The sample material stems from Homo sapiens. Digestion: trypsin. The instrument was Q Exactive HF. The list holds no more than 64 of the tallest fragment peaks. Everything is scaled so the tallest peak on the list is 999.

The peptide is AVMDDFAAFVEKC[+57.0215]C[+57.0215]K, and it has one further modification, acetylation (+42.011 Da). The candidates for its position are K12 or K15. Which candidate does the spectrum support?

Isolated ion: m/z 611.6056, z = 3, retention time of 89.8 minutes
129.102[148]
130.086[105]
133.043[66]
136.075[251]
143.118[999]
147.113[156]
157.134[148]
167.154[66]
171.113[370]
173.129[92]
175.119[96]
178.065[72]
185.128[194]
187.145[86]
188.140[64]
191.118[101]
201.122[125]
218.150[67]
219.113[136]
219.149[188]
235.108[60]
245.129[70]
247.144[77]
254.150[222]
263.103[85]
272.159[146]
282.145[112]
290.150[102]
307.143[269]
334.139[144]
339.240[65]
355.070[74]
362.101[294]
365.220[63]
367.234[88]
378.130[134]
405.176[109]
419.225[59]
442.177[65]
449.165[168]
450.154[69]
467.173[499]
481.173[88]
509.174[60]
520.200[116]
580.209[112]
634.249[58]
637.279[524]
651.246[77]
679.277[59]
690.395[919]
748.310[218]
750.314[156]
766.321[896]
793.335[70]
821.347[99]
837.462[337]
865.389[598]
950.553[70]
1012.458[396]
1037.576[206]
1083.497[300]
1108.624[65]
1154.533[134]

The modification resides on K12; written in full, AVMDDFAAFVEK[+42.0106]C[+57.0215]C[+57.0215]K. Evidence: y1 at 147.113, y2 at 307.143 and y3 at 467.173. Fits K12. Does not fit K15.

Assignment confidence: probable
Ions assigned: a2 = 143.118 | y5 = 766.321 | y6 = 865.389 | y4 = 637.279 | y3 = 467.173 | y7 = 1012.458 | b2 = 171.113 | y8 = 1083.497 | internal-MDD = 362.101 | y2 = 307.143 | y5-H2O = 748.310 | internal-FV-CO = 219.149 | y3-H2O = 449.165 | b7 = 750.314 | y1 = 147.113 | y1-H2O = 129.102 | internal-DFA = 334.139 | internal-FA = 219.113 | y9 = 1154.533 | internal-DDF = 378.130 | internal-DFAA = 405.176 | y1-NH3 = 130.086 | internal-FAA = 290.150 | internal-FA-CO = 191.118 | b8 = 821.347 | internal-DF = 263.103 | internal-FV = 247.144 | imm(C(cam)) = 133.043 | internal-DF-CO = 235.108 | b6 = 679.277